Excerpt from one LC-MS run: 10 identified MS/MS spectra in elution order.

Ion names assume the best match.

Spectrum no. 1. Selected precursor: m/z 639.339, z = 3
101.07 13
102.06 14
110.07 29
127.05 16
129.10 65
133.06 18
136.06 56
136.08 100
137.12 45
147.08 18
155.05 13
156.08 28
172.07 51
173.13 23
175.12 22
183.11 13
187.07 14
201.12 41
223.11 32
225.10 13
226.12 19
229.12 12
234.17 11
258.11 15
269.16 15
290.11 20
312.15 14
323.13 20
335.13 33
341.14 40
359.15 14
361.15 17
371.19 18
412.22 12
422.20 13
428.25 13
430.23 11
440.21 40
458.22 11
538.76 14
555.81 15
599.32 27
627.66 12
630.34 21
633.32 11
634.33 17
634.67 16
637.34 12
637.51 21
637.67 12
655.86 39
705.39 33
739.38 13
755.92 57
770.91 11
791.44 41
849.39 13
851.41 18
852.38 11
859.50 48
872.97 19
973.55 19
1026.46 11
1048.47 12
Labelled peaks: 175.12 -> y1 +R | 859.50 -> y7 | 973.55 -> y8 +N | 555.81 -> y9^2 +H | 599.32 -> y10^2 +S | 655.86 -> y11^2 +I | 705.39 -> y12^2 +V | 755.92 -> y13^2 +T | 791.44 -> y14^2 +A | 872.97 -> y15^2 +Y | 172.07 -> b2 +GN | 335.13 -> b3 +Y | 155.05 -> b2-NH3 | 323.13 -> int. NPE-H2O | 341.14 -> int. NPE | 102.06 -> imm(E) | 110.07 -> imm(H) | 136.08 -> imm(Y)
Peptide candidates:
- GNYATVISHNPETKKTR, 0.99

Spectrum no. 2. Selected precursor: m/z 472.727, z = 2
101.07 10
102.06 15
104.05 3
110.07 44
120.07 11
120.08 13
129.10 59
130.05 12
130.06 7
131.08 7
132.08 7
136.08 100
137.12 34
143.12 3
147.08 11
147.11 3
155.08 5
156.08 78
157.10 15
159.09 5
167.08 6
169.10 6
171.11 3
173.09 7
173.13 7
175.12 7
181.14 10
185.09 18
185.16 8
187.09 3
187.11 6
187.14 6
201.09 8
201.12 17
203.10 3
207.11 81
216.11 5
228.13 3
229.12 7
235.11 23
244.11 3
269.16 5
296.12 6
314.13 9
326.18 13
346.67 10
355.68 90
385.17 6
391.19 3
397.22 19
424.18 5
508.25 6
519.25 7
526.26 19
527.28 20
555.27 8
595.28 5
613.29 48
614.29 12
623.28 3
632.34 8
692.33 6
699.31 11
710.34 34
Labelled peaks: 156.08 -> y1 +H | 269.16 -> y2 +L | 326.18 -> y3 +G | 397.22 -> y4 +A | 526.26 -> y5 +E | 613.29 -> y6 +S | 710.34 -> y7 +P | 355.68 -> y7^2 | 391.19 -> y8^2 +A | 235.11 -> b2 +YA | 508.25 -> y5-H2O | 595.28 -> y6-H2O | 692.33 -> y7-H2O | 346.67 -> y7-H2O^2 | 207.11 -> a2 | 143.12 -> int. GL-CO | 157.10 -> int. PS-CO | 167.08 -> int. PS-H2O | 169.10 -> int. AP | 171.11 -> int. GL | 173.09 -> int. EA-CO | 185.09 -> int. PS | 201.09 -> int. EA | 296.12 -> int. PSE-H2O | 314.13 -> int. PSE | 385.17 -> int. APSE | 555.27 -> int. PSEAGL | 102.06 -> imm(E) | 110.07 -> imm(H) | 136.08 -> imm(Y)
Peptide candidates:
- YAPSEAGLH, 0.99

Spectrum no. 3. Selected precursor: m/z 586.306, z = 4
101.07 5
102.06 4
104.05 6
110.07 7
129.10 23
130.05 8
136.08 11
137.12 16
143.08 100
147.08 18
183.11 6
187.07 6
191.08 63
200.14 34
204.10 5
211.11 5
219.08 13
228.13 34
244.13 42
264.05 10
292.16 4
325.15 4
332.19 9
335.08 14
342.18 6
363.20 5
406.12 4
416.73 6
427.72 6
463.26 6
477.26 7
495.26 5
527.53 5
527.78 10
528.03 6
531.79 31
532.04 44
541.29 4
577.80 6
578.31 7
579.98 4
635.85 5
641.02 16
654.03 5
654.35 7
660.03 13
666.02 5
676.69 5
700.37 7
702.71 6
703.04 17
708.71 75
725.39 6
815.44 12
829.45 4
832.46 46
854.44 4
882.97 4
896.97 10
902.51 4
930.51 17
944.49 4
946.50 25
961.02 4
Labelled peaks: 147.08 -> y1 +Q | 204.10 -> y2 +G | 332.19 -> y3 +K | 495.26 -> y4 +Y | 635.85 -> y11^2 | 700.37 -> y12^2 +E | 708.71 -> y18^3 | 531.79 -> y18^4 | 219.08 -> b2 +SM | 130.05 -> y1-NH3 | 187.07 -> y2-NH3 | 577.80 -> y10-NH3^2 | 191.08 -> a2 | 725.39 -> int. PIRKDD | 101.07 -> imm(Q) | 102.06 -> imm(E) | 104.05 -> imm(M) | 110.07 -> imm(H) | 136.08 -> imm(Y) | 532.04 -> y18^4 isotope | 578.31 -> y10-NH3^2 isotope
Peptide candidates:
- SMPIRKDDEVQVVRGHYKGQ, 0.90

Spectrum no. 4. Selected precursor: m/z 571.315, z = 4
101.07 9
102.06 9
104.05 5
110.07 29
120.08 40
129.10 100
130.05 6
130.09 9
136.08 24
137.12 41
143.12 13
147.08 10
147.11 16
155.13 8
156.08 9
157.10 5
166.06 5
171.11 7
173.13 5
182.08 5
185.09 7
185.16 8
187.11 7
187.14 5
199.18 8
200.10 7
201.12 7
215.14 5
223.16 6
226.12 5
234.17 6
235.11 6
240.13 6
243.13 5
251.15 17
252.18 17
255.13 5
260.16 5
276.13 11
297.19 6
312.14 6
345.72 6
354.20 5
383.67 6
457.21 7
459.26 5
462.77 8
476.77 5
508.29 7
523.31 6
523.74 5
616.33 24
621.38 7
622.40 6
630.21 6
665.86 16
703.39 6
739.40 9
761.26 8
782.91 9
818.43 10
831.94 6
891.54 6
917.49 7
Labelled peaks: 147.11 -> y1 +K | 703.39 -> y6 | 818.43 -> y7 +D | 917.49 -> y8 +V | 616.33 -> y11^2 +GEK | 665.86 -> y12^2 +V | 739.40 -> y13^2 +F | 782.91 -> y14^2 +S | 251.15 -> b2 +LH | 508.29 -> b4 +KE | 621.38 -> b5 +L | 476.77 -> b8^2 +PSF | 129.10 -> y1-H2O | 130.09 -> y1-NH3 | 223.16 -> a2 | 102.06 -> imm(E) | 110.07 -> imm(H) | 120.08 -> imm(F)
Peptide candidates:
- LHKELPSFVGEKVDEEGLKK, 0.99

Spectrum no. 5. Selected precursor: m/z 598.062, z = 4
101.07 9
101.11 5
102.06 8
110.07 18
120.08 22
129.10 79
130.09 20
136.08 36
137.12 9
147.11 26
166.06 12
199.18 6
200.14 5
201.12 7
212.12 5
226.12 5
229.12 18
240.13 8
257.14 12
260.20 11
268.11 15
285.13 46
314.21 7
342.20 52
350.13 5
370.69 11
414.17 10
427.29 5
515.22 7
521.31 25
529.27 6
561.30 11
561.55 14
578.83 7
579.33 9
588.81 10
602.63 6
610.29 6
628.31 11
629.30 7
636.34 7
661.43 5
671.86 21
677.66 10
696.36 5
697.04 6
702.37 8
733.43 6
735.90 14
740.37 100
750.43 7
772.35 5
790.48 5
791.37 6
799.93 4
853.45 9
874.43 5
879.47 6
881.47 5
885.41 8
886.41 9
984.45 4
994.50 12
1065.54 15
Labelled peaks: 147.11 -> y1 +K | 260.20 -> y2 +I | 521.31 -> y9^2 | 578.83 -> y10^2 +D | 636.34 -> y11^2 +D | 671.86 -> y12^2 +A | 735.90 -> y13^2 +K | 799.93 -> y14^2 +Q | 881.47 -> y15^2 +Y | 702.37 -> y18^3 +ETL | 561.30 -> y19^4 +H | 285.13 -> b2 +FH | 414.17 -> b3 +E | 515.22 -> b4 +T | 628.31 -> b5 +L | 791.37 -> b6 +Y | 602.63 -> b15^3 | 677.66 -> b17^3 +PQ | 1065.54 -> b18^2 +V | 129.10 -> y1-H2O | 130.09 -> y1-NH3 | 610.29 -> b5-H2O | 257.14 -> a2 | 200.14 -> int. KA | 226.12 -> int. PQ | 101.07 -> imm(Q) | 101.11 -> imm(K) | 102.06 -> imm(E) | 110.07 -> imm(H) | 120.08 -> imm(F) | 136.08 -> imm(Y) | 561.55 -> y19^4 isotope | 579.33 -> y10^2 isotope
Peptide candidates:
- FHETLYQKADDGRPFPQVIK, 0.99

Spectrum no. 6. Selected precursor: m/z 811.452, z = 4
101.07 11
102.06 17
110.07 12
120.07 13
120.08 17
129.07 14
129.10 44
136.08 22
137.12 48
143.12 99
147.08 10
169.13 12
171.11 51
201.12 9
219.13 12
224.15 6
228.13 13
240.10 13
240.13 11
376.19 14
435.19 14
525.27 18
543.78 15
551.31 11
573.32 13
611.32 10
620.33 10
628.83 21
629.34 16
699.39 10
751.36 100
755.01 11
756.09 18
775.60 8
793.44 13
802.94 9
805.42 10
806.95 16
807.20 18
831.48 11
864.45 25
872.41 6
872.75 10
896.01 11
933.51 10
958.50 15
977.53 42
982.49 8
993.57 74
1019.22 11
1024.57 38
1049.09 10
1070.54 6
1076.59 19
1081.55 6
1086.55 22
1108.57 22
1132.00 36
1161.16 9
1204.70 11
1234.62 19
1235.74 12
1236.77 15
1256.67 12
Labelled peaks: 525.27 -> y5 | 751.36 -> y7 +PE | 376.19 -> y7^2 | 864.45 -> y8 +L | 977.53 -> y9 +L | 1076.59 -> y10 +V | 1204.70 -> y11 +K | 993.57 -> y19^2 | 1024.57 -> y31^3 | 793.44 -> y32^4 +V | 171.11 -> b2 +AV | 228.13 -> b3 +G | 1256.67 -> b14 | 628.83 -> b14^2 | 933.51 -> b20^2 | 129.10 -> y1-H2O | 1049.09 -> y20-NH3^2 | 620.33 -> b14-NH3^2 | 143.12 -> a2 | 806.95 -> parent-NH3^4 | 101.07 -> imm(Q) | 102.06 -> imm(E) | 136.08 -> imm(Y) | 807.20 -> parent-NH3^4 isotope
Peptide candidates:
- AVGSGSKGKGGEIQPVSVKVGDKVLLPEYGGTK picked at isotope +1, 0.90

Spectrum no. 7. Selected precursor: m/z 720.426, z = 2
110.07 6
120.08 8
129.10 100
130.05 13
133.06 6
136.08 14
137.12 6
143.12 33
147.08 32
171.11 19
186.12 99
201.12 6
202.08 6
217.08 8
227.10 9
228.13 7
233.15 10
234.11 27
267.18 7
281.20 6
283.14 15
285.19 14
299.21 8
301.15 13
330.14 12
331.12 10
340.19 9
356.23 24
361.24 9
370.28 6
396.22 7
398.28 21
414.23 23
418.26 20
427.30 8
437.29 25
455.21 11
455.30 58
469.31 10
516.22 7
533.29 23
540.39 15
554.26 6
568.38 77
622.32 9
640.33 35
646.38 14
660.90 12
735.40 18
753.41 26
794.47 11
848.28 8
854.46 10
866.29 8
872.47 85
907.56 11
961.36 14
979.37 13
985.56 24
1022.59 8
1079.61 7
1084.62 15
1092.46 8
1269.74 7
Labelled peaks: 233.15 -> y2 +LT | 361.24 -> y3 +K | 418.26 -> y4 +G | 533.29 -> y5 +N[Deamidated] | 646.38 -> y6 +L | 872.47 -> y8 +PE | 985.56 -> y9 +I | 1084.62 -> y10 +V | 1269.74 -> y12 +GK | 171.11 -> b2 +AV | 228.13 -> b3 +G | 356.23 -> b4 +K | 455.30 -> b5 +V | 568.38 -> b6 +I | 794.47 -> b8 +PE | 907.56 -> b9 +L | 1022.59 -> b10 +N[Deamidated] | 1079.61 -> b11 +G | 660.90 -> b13^2 +KL | 854.46 -> y8-H2O | 437.29 -> b5-H2O | 143.12 -> a2 | 427.30 -> a5 | 540.39 -> a6 | 186.12 -> int. GK | 227.10 -> int. PE | 285.19 -> int. VGK | 299.21 -> int. GKL | 301.15 -> int. N[Deamidated]GK | 340.19 -> int. IPE | 398.28 -> int. GKVI | 414.23 -> int. LN[Deamidated]GK | 455.21 -> int. PELN[Deamidated] | 640.33 -> int. PELN[Deamidated]GK
Peptide candidates:
- AVGKVIPELN[Deamidated]GKLT, 0.99

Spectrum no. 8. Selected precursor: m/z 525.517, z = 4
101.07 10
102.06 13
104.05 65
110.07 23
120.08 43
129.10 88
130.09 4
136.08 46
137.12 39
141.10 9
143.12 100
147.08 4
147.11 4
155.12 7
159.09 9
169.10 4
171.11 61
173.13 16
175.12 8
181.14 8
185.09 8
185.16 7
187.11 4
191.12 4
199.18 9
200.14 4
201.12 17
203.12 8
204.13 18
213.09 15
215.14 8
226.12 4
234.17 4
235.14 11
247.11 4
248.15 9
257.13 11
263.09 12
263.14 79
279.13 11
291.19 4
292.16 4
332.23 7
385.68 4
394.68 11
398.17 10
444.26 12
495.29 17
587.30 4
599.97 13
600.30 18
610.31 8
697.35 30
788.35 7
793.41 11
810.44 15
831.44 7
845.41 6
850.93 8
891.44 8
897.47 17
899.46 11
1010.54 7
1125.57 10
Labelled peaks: 147.11 -> y1 +K | 204.13 -> y2 +G | 332.23 -> y3 +K | 495.29 -> y4 +Y | 248.15 -> y4^2 | 610.31 -> y5 +D | 697.35 -> y6 +S | 810.44 -> y7 +L | 897.47 -> y8 +S | 1010.54 -> y9 +I | 1125.57 -> y10 +D | 793.41 -> y14^2 | 850.93 -> y15^2 +D | 899.46 -> y16^2 +P | 599.97 -> y16^3 | 171.11 -> b2 +AV | 129.10 -> y1-H2O | 130.09 -> y1-NH3 | 187.11 -> y2-NH3 | 143.12 -> a2 | 173.13 -> int. IS-CO | 185.09 -> int. PD-CO | 201.12 -> int. IS | 213.09 -> int. PD | 292.16 -> int. YK | 398.17 -> int. PDGQ | 101.07 -> imm(Q) | 104.05 -> imm(M) | 120.08 -> imm(F) | 136.08 -> imm(Y) | 600.30 -> y16^3 isotope
Peptide candidates:
- AVMPDGQFKDISLSDYKGK, 0.99

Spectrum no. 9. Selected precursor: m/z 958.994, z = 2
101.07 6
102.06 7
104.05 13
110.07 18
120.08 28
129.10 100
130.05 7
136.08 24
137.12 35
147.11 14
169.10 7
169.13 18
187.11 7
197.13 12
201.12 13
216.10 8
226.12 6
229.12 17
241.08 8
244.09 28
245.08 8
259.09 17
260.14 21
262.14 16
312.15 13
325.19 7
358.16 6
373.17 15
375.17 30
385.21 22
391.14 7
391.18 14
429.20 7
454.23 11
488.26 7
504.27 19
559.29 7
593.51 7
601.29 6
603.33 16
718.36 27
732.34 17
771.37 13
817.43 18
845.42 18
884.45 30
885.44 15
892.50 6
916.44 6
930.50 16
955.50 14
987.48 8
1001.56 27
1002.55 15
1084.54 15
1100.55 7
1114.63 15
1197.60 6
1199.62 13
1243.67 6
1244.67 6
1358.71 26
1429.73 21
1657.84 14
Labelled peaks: 147.11 -> y1 +K | 262.14 -> y2 +D | 391.18 -> y3 +E | 504.27 -> y4 +I | 603.33 -> y5 +V | 718.36 -> y6 +D | 817.43 -> y7 +V | 930.50 -> y8 +L | 1001.56 -> y9 +A | 1114.63 -> y10 +L | 1243.67 -> y11 +E | 1358.71 -> y12 +D | 1429.73 -> y13 +A | 1657.84 -> y15 +DL | 260.14 -> b2 +MK | 375.17 -> b3 +D | 488.26 -> b4 +L | 559.29 -> b5 +A | 916.44 -> b8 +DEL | 987.48 -> b9 +A | 1100.55 -> b10 +L | 1199.62 -> b11 +V | 129.10 -> y1-H2O | 373.17 -> y3-H2O | 358.16 -> int. DEL | 429.20 -> int. LADE | 102.06 -> imm(E) | 104.05 -> imm(M) | 1244.67 -> y11 isotope
Peptide candidates:
- MKDLADELALVDVIEDK, 0.99

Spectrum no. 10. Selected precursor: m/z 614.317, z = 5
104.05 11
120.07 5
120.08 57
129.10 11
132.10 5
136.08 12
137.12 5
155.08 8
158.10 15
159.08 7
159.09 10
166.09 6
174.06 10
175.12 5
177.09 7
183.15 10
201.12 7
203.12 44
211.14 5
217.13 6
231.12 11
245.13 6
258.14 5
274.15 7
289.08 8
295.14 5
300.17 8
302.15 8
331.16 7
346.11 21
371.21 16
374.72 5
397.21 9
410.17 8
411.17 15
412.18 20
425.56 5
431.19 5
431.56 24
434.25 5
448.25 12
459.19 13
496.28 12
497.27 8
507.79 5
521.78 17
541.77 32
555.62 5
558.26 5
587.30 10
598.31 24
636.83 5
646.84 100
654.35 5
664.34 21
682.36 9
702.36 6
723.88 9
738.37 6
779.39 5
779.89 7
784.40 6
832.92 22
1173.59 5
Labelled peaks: 175.12 -> y1 +R | 541.77 -> y9^2 | 598.31 -> y10^2 +L | 646.84 -> y11^2 +P | 431.56 -> y11^3 | 682.36 -> y12^2 +A | 784.40 -> y14^2 +GF | 832.92 -> y15^2 +P | 555.62 -> y15^3 | 231.12 -> b2 +MV | 636.83 -> b10^2 | 702.36 -> b11^2 +M | 779.39 -> b13^2 +PG | 203.12 -> a2 | 300.17 -> a3 | 155.08 -> int. PG | 183.15 -> int. PL-CO | 211.14 -> int. PL | 217.13 -> int. PF-CO | 245.13 -> int. PF | 295.14 -> int. FF | 302.15 -> int. PGF | 104.05 -> imm(M) | 120.08 -> imm(F) | 136.08 -> imm(Y) | 779.89 -> b13^2 isotope
Peptide candidates:
- MVPFPRLHFFMPGFAPLTSRGSQQYR, 0.90

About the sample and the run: Organism: Homo sapiens. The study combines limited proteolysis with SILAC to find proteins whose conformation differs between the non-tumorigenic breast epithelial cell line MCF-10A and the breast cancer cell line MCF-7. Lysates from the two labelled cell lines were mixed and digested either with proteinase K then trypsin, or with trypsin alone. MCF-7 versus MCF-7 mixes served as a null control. Conditions of this sample: material: cell lysate; method: SILAC, Q Exactive; silac pair: MCF-10A vs MCF-7. Fragmentation by HCD.